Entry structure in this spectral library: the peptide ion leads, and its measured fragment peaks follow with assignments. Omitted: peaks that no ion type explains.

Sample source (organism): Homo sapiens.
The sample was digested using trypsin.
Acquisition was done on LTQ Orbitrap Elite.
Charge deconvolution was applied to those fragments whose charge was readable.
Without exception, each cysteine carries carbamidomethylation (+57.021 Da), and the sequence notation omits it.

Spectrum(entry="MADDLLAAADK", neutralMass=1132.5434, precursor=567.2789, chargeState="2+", peak_list=[(129.103, 38, "y1-H2O"), (147.113, 13, "y1"), (175.090, 63, "a2"), (203.085, 31, "b2"), (262.140, 16, "y2"), (318.111, 17, "b3"), (333.176, 12, "y3"), (404.213, 18, "y4"), (433.138, 11, "b4"), (475.253, 32, "y5"), (588.336, 58, "y6"), (701.419, 17, "y7"), (931.474, 100, "y9"), (1002.517, 40, "y10")])
Posterior probability: 99%

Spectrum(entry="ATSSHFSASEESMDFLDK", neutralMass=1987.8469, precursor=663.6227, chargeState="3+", peak_list=[(110.072, 27, "immonium H"), (120.081, 24, "immonium F"), (129.102, 28, "y1-H2O"), (130.087, 19, "y1-NH3"), (145.098, 42, "a2"), (147.113, 47, "y1"), (173.093, 43, "b2"), (262.140, 44, "y2"), (328.114, 16, "int. SEE-H2O"), (346.126, 14, "int. SEE"), (375.223, 25, "y3"), (429.695, 15, "b9-H2O(2+)"), (522.294, 57, "y4"), (558.737, 17, "b11-H2O(2+)"), (631.275, 18, "b6"), (637.318, 100, "y5"), (768.358, 83, "y6"), (771.344, 36, "b8-H2O"), (789.357, 43, "b8"), (858.375, 56, "b9-H2O"), (876.381, 37, "b9"), (899.875, 14, "y16-H2O(2+)"), (966.442, 20, "y8-H2O"), (984.434, 87, "y8"), (987.416, 36, "b10-H2O"), (1005.434, 52, "b10")])
Posterior probability: 99%

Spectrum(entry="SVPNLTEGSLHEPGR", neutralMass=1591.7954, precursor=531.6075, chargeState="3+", peak_list=[(110.071, 9, "immonium H"), (159.113, 28, "a2"), (175.118, 4, "y1"), (212.102, 14, "int. PN"), (223.155, 10, "int. LH-CO"), (251.151, 13, "int. LH"), (298.150, 5, "y5(2+)"), (329.192, 10, "y3"), (426.721, 5, "y8(2+)"), (458.239, 4, "y4"), (595.294, 6, "y5"), (598.304, 9, "y11(2+)"), (655.331, 9, "y12(2+)"), (981.466, 4, "y9"), (1082.522, 18, "y10"), (1406.700, 100, "y13")])
Posterior probability: 99%